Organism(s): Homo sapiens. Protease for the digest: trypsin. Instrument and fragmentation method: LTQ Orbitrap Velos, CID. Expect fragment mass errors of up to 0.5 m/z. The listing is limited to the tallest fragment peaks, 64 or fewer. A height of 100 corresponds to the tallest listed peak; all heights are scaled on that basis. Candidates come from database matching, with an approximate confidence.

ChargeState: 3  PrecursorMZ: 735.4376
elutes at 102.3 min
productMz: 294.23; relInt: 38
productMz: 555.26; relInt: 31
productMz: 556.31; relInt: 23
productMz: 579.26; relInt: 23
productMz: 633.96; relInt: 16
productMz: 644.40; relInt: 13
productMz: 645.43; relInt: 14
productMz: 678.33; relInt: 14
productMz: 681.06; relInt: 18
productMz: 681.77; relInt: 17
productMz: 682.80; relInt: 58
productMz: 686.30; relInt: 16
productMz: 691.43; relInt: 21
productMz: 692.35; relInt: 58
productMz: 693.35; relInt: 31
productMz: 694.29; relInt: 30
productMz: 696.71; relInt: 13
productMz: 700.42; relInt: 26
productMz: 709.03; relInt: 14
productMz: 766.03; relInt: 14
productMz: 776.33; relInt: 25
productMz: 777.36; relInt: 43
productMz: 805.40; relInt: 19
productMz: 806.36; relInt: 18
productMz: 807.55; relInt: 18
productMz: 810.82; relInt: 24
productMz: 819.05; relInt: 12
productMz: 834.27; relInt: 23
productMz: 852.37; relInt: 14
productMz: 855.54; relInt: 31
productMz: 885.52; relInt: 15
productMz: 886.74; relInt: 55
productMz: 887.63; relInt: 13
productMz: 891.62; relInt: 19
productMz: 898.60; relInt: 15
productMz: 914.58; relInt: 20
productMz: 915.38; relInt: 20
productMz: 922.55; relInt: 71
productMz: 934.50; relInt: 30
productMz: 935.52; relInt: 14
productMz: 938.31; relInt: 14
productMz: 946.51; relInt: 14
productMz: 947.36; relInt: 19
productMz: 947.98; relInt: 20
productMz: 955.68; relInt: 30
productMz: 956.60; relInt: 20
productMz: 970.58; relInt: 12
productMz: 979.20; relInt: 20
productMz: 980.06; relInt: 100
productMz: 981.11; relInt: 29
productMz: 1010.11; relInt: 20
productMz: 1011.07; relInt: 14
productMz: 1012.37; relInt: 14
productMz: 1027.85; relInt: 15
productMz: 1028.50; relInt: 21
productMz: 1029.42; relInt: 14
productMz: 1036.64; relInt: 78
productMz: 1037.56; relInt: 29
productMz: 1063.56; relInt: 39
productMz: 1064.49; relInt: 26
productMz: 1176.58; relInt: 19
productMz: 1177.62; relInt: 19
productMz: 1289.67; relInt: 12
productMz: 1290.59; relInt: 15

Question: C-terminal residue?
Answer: R (arginine).

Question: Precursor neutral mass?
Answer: The calculation (m/z − 1.00728) × 3 returns 2203.291 Da.

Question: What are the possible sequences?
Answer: K[Label:2H(4)]LDAGNQLALIEELHK[Label:2H(4)]EIR[Label:13C(6)]
Assignment confidence: very high

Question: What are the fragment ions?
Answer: 294.23 y2 | 555.26 y4 | 645.43 y10++ | 681.06 y11++ | 691.43 b13-H2O++ or y18+++ | 692.35 y5 | 693.35 y5 M+1 | 700.42 b13++ | 805.40 y6 | 886.74 y15++ | 891.62 b16++ | 922.55 y16++ | 934.50 y7 | 935.52 y7 M+1 | 980.06 y17++ | 1028.50 b10 | 1029.42 b10 M+1 | 1036.64 y18++ | 1063.56 y8 | 1064.49 y8 M+1 | 1176.58 y9 | 1289.67 y10